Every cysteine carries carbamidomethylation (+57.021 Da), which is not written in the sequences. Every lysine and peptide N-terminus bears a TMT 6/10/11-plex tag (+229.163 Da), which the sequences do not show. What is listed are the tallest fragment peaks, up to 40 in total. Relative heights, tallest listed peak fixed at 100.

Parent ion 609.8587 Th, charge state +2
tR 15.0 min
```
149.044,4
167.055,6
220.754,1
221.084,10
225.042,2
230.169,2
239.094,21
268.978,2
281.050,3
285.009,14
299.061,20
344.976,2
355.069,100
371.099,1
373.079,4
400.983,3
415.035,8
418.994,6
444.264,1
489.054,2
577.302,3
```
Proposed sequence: VDSGPGTK - 60%
Measured neutral mass: 1217.703 Da
Fragment matches: {"230.169": "cleaved tag", "444.264": "b2"}

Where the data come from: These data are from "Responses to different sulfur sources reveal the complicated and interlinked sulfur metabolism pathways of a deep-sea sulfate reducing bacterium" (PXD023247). The specimen is from Oceanidesulfovibrio marinus. Recorded for this sample: run type: fraction series; strain: CS1; material: cells. Protease used: trypsin. Spectra were acquired by HCD fragmentation; the instrument was Q Exactive Plus.